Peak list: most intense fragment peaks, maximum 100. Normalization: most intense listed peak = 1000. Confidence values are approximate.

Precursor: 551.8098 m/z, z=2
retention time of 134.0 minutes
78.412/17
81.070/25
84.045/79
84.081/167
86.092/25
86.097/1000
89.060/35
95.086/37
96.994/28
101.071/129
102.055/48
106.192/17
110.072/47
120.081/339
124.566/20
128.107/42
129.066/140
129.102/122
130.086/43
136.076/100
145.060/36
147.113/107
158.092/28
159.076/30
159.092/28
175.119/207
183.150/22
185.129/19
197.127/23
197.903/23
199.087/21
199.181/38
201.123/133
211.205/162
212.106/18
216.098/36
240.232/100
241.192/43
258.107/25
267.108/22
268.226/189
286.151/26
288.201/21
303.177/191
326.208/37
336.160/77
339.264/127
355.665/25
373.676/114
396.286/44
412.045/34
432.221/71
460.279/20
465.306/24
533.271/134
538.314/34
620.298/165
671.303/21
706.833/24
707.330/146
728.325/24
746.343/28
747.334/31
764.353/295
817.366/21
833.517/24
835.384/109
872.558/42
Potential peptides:
1. [Myristoyl]-GAGSSTEQR (prob. 90%)
Formula: C47H83N13O17
Precursor mass error: +1.9 ppm
Explained intensity: 41%
From protein: A-kinase anchor protein 12 (AKAP12, Q02952)
Measured neutral mass: 1101.605 Da
What each peak is: 84.045 is Imm-E-H2O; 101.071 is Imm-Q; 102.055 is Imm-E; 158.092 is y1-NH3; 175.119 is y1; 216.098 is internal AGS; 240.232 is a1; 268.226 is b1; 286.151 is y2-NH3; 303.177 is y2; 339.264 is b2; 373.676 is y7-H2O++; 396.286 is b3; 432.221 is y3; 465.306 is b4-H2O; 533.271 is y4; 620.298 is y5; 707.330 is y6; 746.343 is y7-H2O; 747.334 is y7-NH3; 764.353 is y7; 835.384 is y8

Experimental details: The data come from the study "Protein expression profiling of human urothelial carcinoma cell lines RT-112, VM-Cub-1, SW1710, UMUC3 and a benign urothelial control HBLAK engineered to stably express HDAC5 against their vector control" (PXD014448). Species of origin: Homo sapiens. Cells lysed in urea/thiourea/CHAPS buffer, proteins stacked in acrylamide gel, in-gel trypsin digestion; label-free LC-MS on Ultimate 3000 RSLC with 2 h gradient and Q Exactive Plus, data-dependent top10; MaxQuant LFQ. Experimental condition: strain: UM-UC-3; material: cultured cells; genotype: HDAC5 overexpression (lentiviral); health: urothelial carcinoma; medium: DMEM GlutaMAX with 10% fetal calf serum. Protease for the digest: trypsin. The fragments were produced by HCD.